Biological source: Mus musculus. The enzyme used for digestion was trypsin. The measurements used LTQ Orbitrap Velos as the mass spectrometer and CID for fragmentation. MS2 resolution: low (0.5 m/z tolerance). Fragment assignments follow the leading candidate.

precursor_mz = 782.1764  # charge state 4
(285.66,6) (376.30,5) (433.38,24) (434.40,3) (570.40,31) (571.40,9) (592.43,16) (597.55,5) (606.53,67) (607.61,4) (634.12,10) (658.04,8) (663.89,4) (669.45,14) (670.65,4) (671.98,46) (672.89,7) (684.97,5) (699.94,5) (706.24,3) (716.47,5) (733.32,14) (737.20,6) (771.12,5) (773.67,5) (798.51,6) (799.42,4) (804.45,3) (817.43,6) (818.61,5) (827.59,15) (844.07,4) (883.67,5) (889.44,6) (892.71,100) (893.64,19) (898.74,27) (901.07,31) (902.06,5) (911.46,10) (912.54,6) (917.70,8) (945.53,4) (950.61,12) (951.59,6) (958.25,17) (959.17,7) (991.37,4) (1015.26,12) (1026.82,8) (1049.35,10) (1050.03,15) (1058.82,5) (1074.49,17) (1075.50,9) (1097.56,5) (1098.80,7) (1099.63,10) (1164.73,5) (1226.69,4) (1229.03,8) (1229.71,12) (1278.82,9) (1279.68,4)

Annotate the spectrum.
{"y14(2+)": 892.71, "b9(2+)": 606.53, "b10(2+)": 671.98, "b14(2+)": 901.07, "y3": 570.40, "b22(3+)": 898.74, "y2": 433.38, "y15(2+)": 958.25, "b8": 1074.49, "b13(2+)": 827.59, "y4": 669.45, "b15(2+)": 950.61, "b16(2+)": 1015.26, "y6": 911.46, "b21(2+)": 1278.82, "y3+i": 571.40, "b8+i": 1075.50, "y16(2+)": 1026.82, "y6+i": 912.54, "b6": 817.43, "y3(2+)": 285.66, "y5": 798.51, "b19(2+)": 1164.73, "y8": 1097.56, "b12(2+)": 771.12, "b17(2+)": 1058.82, "y1": 376.30, "b5": 716.47, "y4+i": 670.65, "b7": 945.53, "y13(2+)": 844.07, "y9": 1226.69, "y2+i": 434.40}

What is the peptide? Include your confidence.
(tmt)-ATSNLTQEHMPTLFVESVLEVHGK(tmt)
Match probability: 99%
Alternatives: none

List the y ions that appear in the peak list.
y1, y2, y3, y4, y5, y6, y8, y9, y13, y14, y15 and y16.

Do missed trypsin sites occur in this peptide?
Count: 0.

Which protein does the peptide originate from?
Cullin-2 (Cul2, Q9D4H8), residues 326 to 349.